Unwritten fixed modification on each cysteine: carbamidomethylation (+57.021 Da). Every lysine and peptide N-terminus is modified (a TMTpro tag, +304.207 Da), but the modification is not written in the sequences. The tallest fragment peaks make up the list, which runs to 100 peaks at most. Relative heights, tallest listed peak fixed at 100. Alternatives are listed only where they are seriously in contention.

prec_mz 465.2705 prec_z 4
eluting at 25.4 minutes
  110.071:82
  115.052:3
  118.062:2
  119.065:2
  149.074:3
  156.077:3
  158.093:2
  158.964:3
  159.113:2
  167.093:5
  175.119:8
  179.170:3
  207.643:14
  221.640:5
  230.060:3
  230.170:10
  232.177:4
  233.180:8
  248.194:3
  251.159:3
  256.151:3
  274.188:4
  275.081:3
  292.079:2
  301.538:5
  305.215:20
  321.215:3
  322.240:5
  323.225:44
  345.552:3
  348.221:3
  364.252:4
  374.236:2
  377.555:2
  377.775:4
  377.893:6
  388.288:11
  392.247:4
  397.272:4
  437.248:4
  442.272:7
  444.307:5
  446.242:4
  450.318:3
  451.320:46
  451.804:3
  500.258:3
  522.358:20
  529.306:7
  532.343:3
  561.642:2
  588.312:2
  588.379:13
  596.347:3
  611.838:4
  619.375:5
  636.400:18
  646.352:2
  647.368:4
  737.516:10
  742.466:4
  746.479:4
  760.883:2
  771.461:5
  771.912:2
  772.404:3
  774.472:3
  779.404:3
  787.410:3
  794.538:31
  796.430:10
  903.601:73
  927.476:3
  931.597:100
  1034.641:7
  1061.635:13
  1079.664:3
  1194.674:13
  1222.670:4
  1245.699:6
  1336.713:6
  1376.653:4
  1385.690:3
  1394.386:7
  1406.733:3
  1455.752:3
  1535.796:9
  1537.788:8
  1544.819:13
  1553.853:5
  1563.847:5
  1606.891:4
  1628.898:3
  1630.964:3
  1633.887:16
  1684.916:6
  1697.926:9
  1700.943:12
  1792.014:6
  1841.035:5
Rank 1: KGHMCNAK (prob. 0.99)
PTMs: only the fixed ones
Calculated monoisotopic mass: 1857.0535 Da
Precursor error: -0.3 ppm
Intensity explained: 52%
Protein match: Tubulin gamma complex component 3 (Tubgcp3, A0A8I6GLP6)
Position in protein: 710-717
Precursor neutral mass: 1857.053 Da
Order not fixed by the main ion series: none
Matched peaks: 931.597 = b3; 110.071 = imm(H); 903.601 = a3; 451.320 = y1; 794.538 = b2; 522.358 = y2; 305.215 = tag ion; 636.400 = y3; 1194.674 = a5; 796.430 = y4; 737.516 = b1; 1336.713 = b6; 619.375 = y3-NH3; 1222.670 = b5; 611.838 = b5++; 446.242 = b6+++; 779.404 = y4-NH3; 275.081 = internal-CN; 927.476 = y5; 292.079 = internal-MC

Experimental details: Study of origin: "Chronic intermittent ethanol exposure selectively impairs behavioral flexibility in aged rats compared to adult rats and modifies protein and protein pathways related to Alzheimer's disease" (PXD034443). Species: Rattus norvegicus. The sample: material: hippocampus; time: aged (70 weeks old at start); tmt mix: ethanol gavage and water gavage rats; fraction: 5. The enzyme used for digestion was trypsin. Mass spectrometer: Q Exactive HF.